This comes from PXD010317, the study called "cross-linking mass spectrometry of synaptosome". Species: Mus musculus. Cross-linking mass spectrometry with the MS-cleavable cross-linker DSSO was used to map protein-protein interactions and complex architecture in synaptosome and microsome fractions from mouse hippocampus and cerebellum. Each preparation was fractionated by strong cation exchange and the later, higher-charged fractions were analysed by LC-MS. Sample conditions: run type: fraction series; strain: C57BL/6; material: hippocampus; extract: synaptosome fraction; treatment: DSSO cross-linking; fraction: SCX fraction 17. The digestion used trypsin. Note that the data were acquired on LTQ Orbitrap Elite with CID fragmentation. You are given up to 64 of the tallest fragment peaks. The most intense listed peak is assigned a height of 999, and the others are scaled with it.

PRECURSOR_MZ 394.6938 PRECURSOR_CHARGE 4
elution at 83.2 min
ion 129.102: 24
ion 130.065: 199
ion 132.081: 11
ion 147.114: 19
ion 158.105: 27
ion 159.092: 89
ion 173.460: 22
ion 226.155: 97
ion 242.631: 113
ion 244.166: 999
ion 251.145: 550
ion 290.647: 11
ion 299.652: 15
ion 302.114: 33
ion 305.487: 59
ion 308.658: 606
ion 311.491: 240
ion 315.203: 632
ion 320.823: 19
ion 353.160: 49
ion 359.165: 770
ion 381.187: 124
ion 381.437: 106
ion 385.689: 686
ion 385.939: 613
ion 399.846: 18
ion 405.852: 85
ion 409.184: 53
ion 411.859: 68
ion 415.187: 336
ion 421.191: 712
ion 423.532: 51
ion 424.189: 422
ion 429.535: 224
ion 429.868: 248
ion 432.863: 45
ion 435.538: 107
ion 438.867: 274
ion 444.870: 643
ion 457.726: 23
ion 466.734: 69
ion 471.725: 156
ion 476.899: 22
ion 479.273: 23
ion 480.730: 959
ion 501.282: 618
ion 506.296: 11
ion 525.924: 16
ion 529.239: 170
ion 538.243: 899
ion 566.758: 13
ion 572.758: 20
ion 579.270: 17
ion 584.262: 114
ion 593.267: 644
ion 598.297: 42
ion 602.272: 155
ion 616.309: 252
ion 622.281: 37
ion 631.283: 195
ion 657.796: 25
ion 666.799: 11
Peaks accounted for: 244.166 y2+ | 480.730 b9++ | 538.243 b10++ | 359.165 b10+++ | 421.191 b11+++ | 444.870 b12+++ | 315.203 y3+ | 501.282 y4+ | 308.658 y5++ | 251.145 y4++ | 424.189 b8++ | 415.187 b8-H2O++ | 616.309 y5+ | 631.283 b11++ | 529.239 b10-H2O++ | 471.725 b9-H2O++ | 242.631 y4-NH3++ | 226.155 y2-H2O+ | 159.092 immonium W | 598.297 y5-H2O+ | 622.281 b11-H2O++ | 302.114 internal-DW | 158.105 y3++ | 657.796 b12-H2O++ | 129.102 y1-H2O+ | 147.114 y1+ | 320.823 b9+++ | 525.924 prec+++ | 299.652 y5-H2O++ | 666.799 b12++
Peptide: EHN(+0.98)GHITGIDWAPK, moderate, 80%
Measured neutral mass: 1574.746 Da